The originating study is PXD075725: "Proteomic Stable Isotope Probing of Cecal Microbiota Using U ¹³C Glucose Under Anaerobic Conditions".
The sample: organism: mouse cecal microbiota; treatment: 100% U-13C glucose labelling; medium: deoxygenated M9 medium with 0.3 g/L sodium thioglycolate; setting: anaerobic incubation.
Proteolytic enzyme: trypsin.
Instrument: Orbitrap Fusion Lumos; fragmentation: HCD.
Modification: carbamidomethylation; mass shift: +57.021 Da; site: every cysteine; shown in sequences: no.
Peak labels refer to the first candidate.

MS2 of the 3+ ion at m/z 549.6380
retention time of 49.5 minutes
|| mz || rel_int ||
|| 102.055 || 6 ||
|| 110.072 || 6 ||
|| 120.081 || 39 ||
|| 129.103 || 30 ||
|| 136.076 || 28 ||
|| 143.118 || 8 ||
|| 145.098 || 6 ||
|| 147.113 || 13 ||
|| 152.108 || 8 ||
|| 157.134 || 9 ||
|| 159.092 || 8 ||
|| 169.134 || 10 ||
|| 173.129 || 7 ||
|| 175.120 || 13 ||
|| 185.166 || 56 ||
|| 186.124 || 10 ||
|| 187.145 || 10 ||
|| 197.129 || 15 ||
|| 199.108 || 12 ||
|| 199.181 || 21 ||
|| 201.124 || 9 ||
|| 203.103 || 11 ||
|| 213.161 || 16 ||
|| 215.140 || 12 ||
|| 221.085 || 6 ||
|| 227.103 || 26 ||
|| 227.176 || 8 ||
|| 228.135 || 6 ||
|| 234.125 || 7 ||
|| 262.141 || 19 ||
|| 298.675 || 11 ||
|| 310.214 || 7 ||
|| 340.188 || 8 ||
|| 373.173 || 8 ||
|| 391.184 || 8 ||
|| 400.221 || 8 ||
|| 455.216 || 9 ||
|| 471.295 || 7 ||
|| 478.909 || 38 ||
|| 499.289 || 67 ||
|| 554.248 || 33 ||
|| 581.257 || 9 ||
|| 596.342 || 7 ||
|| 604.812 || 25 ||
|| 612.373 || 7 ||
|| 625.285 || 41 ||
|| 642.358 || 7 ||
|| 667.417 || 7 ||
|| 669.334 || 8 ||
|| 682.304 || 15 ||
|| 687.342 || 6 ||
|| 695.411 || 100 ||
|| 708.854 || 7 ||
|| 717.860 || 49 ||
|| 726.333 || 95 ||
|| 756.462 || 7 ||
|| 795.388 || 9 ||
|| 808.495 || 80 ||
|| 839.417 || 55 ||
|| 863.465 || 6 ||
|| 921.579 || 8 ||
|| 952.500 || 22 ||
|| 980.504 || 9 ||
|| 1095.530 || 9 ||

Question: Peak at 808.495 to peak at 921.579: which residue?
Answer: The gap equals 113.084 and corresponds to leucine or isoleucine (L/I), which has a residue mass of 113.084.

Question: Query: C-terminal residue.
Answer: That is lysine (K).

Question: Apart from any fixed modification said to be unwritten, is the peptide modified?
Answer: Negative.

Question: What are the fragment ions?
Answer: 147.113 [y_1 +K], 262.141 [y_2 +D], 391.184 [y_3 +E], 554.248 [y_4 +Y], 625.285 [y_5 +A], 726.333 [y_6 +T], 839.417 [y_7 +I], 952.500 [y_8 +I], 186.124 [b_2 +KG], 400.221 [b_4 +DV], 499.289 [b_5 +V], 596.342 [b_6 +P], 298.675 [b_6(2+)], 695.411 [b_7 +V], 808.495 [b_8 +I], 921.579 [b_9 +I], 129.103 [y_1-18], 373.173 [y_3-18], 471.295 [a_5], 667.417 [a_7], 169.134 [VP-28 internal], 185.166 [VI-28 internal], 187.145 [IT-28 internal], 197.129 [VP internal], 199.181 [II-28 internal], 213.161 [VI internal], 215.140 [IT internal], 227.176 [II internal], 310.214 [PVI internal], 102.055 [imm(E)], 136.076 [imm(Y)]

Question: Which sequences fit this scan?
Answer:
#1 KGDVVPVIITAYEDK, confident

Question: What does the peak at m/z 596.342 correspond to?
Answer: The m/z 596.342 peak is b_6, meaning the first 6 residues (KGDVVP), charge 1+.

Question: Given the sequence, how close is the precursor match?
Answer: We calculate m/z 549.6382, so the error is -0.3 ppm.

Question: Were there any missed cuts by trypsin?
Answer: The peptide has 1, after K1.